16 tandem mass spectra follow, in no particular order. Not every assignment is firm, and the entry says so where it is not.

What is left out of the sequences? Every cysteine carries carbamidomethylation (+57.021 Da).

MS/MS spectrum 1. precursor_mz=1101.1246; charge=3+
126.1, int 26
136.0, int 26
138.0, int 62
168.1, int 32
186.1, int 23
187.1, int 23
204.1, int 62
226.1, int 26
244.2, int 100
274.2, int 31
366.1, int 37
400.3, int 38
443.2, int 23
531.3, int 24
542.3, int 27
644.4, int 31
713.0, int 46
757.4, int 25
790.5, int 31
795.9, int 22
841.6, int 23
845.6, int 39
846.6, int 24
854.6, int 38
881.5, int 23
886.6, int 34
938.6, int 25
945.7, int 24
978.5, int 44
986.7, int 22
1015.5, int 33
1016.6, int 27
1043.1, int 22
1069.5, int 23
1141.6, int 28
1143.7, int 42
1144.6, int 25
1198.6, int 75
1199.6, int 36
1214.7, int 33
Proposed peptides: no reliable match
Observed mass: 3300.352 Da

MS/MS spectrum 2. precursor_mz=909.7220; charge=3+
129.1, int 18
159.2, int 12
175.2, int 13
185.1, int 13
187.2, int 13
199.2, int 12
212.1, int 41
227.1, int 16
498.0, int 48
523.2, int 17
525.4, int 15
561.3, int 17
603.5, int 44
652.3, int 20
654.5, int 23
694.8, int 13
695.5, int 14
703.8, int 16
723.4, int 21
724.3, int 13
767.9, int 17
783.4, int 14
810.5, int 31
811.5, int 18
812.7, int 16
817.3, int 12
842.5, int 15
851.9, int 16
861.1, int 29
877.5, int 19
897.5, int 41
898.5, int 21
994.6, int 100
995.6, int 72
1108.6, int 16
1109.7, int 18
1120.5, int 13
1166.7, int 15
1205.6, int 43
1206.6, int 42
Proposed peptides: unknown
Observed mass: 2726.144 Da

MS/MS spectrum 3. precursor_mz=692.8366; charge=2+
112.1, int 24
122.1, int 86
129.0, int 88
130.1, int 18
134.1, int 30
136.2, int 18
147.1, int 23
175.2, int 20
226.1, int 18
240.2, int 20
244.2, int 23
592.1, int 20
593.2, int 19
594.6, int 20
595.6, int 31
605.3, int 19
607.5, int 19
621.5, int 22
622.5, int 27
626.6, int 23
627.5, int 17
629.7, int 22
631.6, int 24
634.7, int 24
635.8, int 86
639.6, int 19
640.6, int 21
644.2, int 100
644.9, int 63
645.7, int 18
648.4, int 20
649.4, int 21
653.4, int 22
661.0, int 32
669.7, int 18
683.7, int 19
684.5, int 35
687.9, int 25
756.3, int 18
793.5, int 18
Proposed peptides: not identified
Observed mass: 1383.659 Da

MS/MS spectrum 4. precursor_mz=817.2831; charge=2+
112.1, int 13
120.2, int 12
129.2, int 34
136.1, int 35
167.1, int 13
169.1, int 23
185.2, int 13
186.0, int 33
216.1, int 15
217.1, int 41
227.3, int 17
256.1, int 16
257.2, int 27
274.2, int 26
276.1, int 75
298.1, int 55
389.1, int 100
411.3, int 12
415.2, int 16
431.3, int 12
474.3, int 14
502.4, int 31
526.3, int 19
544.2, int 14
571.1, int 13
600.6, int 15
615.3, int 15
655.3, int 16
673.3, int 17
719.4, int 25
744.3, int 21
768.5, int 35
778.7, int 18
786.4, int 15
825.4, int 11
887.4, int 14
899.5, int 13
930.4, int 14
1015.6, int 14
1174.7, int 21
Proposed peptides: no confident match
Observed mass: 1632.552 Da

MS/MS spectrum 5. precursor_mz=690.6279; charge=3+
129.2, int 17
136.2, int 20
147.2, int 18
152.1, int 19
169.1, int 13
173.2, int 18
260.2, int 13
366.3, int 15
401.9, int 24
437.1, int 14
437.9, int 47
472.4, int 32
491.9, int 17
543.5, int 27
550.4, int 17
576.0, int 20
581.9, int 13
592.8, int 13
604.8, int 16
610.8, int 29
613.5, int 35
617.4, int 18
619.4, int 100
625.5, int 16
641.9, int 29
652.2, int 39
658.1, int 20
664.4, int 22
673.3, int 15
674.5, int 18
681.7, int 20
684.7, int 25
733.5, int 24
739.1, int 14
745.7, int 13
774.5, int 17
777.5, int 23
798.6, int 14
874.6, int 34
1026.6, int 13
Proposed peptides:
1) LDHALNS(ph)PTS(ph)PCEEVIK (confidence 85%)
2) LDHALNS(ph)PT(ph)SPCEEVIK (confidence 10%)
Too few site-determining ions to place the modification firmly.
Precursor mass error: +2.0 ppm | Observed mass: 2068.862 Da
Explained peaks for the first candidate:
129.2,y(1)-H2O
147.2,y(1)
260.2,y(2)
366.3,b(3)
437.9,y(7)++
472.4,y(8)-H3PO4++
550.4,b(5)
617.4,y(5)
658.1,parent-H3PO4+++
664.4,b(6)
684.7,parent-H2O+++
733.5,b(7)-H3PO4
777.5,y(6)
874.6,y(7)

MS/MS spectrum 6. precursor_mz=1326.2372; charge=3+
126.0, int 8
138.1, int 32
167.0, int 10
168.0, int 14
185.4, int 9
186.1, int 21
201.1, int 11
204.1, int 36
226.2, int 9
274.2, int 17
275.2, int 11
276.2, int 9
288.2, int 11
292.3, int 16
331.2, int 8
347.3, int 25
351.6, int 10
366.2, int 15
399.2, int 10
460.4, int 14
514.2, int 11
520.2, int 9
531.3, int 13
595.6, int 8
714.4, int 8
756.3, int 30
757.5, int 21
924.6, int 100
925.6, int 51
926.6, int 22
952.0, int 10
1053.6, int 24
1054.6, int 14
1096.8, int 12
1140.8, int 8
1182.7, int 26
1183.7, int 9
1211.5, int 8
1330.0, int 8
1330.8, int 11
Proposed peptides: none found
Observed mass: 3975.690 Da

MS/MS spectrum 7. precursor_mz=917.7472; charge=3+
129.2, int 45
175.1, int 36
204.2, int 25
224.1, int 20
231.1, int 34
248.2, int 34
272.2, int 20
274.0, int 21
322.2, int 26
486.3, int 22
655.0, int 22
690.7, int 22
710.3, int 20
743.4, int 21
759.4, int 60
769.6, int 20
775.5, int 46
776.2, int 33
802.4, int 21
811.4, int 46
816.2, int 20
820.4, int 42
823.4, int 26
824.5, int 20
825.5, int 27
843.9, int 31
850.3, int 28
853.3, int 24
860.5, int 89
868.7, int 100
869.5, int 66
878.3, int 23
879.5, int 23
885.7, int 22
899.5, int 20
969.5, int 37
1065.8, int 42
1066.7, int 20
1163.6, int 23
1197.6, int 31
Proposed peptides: unassigned
Observed mass: 2750.220 Da

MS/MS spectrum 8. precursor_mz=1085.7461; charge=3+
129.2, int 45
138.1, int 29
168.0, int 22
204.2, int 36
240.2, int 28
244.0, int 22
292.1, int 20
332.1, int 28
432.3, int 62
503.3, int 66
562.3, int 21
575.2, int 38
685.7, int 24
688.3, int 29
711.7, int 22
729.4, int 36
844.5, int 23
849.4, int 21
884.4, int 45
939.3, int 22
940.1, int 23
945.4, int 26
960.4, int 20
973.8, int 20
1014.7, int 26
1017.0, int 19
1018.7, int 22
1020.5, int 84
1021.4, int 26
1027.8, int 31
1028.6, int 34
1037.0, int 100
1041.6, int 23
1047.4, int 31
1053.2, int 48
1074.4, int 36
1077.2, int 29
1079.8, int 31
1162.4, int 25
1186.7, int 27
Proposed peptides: no confident match
Observed mass: 3254.216 Da

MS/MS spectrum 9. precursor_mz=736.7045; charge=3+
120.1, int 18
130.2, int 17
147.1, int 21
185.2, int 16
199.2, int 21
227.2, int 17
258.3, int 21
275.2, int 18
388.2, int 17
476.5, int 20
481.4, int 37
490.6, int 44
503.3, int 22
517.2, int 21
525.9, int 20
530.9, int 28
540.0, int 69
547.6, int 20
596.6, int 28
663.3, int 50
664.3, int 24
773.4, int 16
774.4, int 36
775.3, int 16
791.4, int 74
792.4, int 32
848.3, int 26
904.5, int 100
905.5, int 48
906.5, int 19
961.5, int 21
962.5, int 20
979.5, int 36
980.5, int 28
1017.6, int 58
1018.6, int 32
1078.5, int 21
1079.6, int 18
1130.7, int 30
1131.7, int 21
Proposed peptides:
1) EAAKS(ph)DPSIVLLLQCDIQK (confidence 95%)
Precursor mass error: +0.4 ppm | Observed mass: 2207.092 Da
Explained peaks:
130.2,y(1)-NH3
147.1,y(1)
258.3,y(2)-NH3
275.2,y(2)
388.2,y(3)
481.4,b(9)-H2O++
490.6,b(9)++
503.3,y(4)
530.9,b(10)-H2O++
540.0,b(10)++
547.6,b(11)-H3PO4++
596.6,b(11)++
663.3,y(5)
773.4,b(14)++ or y(6)-H2O
774.4,y(6)-NH3
775.3,y(6)-NH3 13C
791.4,y(6)
792.4,y(6) 13C
848.3,b(8)-H2O
904.5,y(7)
905.5,y(7) 13C
961.5,b(9)-H2O
979.5,b(9)
1017.6,y(8)
1018.6,y(8) 13C
1078.5,b(10)
1079.6,b(10) 13C
1130.7,y(9)
1131.7,y(9) 13C

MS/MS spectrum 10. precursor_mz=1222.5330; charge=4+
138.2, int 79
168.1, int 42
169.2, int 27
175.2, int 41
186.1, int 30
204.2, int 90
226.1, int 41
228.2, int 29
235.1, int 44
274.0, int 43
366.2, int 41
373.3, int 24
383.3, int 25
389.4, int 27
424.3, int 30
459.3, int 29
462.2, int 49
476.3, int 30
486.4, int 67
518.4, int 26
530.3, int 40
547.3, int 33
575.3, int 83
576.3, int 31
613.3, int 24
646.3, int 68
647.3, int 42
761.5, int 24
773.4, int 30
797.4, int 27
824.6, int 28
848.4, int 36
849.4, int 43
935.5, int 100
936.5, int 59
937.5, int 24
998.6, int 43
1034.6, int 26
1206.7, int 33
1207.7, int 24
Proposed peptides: no reliable match
Observed mass: 4886.103 Da

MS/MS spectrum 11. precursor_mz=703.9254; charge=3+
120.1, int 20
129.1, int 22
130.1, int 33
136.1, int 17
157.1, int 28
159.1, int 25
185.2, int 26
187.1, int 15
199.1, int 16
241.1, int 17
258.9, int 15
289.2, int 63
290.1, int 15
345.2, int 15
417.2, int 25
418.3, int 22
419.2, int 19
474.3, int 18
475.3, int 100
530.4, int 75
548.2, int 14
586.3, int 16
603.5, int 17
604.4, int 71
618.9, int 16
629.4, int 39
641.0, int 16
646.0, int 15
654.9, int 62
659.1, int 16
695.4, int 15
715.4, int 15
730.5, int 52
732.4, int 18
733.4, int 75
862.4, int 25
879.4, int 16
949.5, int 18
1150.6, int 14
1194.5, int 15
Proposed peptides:
1) IACEEEFS(ph)DSEEEGEGGR (confidence 80%)
2) IACEEEFSDS(ph)EEEGEGGR (confidence 20%)
Too few site-determining ions to place the modification firmly.
Observed mass: 2108.754 Da
Explained peaks for the first candidate:
120.1,imm(F)
157.1,y(1)-H2O or a(2)
185.2,b(2)
289.2,y(3)
345.2,b(3)
418.3,y(4)
474.3,b(4)
475.3,y(5) or y(9)++
586.3,y(6)-H2O or b(5)-NH3
604.4,y(6)
715.4,y(7)-H2O
732.4,b(6)
733.4,y(7)
862.4,y(8)
879.4,b(7)
949.5,y(9)

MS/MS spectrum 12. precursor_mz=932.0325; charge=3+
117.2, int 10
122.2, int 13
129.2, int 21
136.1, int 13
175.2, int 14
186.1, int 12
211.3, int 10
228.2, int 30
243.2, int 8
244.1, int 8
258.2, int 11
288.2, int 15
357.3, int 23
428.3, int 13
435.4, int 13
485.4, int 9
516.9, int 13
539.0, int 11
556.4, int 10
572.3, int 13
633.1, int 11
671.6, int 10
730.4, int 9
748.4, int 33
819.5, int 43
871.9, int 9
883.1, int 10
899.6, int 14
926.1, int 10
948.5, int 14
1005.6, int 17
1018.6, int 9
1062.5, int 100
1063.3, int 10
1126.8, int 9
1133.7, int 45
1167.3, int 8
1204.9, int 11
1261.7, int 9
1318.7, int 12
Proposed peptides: none found
Observed mass: 2793.076 Da

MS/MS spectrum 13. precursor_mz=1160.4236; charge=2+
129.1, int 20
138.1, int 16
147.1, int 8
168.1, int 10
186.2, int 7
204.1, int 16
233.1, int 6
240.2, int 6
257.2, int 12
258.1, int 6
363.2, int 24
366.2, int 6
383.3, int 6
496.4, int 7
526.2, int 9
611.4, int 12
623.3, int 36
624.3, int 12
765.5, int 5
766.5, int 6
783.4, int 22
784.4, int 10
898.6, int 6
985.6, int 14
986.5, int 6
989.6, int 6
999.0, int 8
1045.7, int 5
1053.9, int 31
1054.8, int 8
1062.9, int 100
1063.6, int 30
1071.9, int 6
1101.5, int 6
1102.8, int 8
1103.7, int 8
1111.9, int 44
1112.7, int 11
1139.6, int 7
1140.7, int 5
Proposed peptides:
1) KKGS(ph)LDS(ph)DNDDSDCPYSEK (confidence 65%)
2) KKGS(ph)LDSDNDDS(ph)DCPYSEK (confidence 30%)
Too few site-determining ions to place the modification firmly.
Observed mass: 2318.833 Da
Explained peaks for the first candidate:
129.1,y(1)-H2O
147.1,y(1)
240.2,b(2)-NH3
257.2,b(2)
363.2,y(3)
383.3,b(4)-H3PO4
496.4,b(5)-H3PO4
526.2,y(4)
611.4,b(6)-H3PO4
623.3,y(5)
624.3,y(5) 13C
765.5,y(6)-H2O
766.5,y(6)-NH3
783.4,y(6)
784.4,y(6) 13C
985.6,y(8)
986.5,y(8) 13C
1111.9,parent-H3PO4++

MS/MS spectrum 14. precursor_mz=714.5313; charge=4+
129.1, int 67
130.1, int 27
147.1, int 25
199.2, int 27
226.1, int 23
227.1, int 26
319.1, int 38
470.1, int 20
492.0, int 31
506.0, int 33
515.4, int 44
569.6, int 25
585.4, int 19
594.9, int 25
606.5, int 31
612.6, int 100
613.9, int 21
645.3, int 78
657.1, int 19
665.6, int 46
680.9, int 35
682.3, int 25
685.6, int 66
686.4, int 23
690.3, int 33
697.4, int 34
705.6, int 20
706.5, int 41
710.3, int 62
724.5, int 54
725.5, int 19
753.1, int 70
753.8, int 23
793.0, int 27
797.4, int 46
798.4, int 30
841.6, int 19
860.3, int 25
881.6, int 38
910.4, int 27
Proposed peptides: unassigned
Observed mass: 2854.096 Da

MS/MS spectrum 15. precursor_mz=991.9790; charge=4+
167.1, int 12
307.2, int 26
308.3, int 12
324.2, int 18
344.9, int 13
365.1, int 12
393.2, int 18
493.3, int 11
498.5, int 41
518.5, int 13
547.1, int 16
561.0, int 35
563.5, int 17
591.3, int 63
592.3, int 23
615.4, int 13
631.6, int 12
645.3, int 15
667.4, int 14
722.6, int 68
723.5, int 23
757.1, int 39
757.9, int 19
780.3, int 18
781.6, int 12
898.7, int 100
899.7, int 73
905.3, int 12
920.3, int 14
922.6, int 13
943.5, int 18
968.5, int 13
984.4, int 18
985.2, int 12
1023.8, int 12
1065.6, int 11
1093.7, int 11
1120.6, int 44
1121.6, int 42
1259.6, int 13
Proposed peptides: unknown
Observed mass: 3963.887 Da

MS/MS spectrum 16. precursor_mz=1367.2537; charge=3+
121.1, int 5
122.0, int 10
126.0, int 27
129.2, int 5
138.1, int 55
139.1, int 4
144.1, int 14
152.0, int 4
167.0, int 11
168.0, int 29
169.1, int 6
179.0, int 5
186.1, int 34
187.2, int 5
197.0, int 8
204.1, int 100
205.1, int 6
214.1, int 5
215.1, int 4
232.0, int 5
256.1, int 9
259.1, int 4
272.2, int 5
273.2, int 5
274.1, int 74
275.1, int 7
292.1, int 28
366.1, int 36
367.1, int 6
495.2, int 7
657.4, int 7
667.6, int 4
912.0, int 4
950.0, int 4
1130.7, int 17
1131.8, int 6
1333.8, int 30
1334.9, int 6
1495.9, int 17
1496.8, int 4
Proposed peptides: no confident match
Observed mass: 4098.739 Da

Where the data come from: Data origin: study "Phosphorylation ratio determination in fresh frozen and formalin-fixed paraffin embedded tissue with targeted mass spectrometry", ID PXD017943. Taxonomy: Homo sapiens. Acquisition instrument: Orbitrap Fusion Lumos. MS2 resolution: low (0.5 m/z tolerance).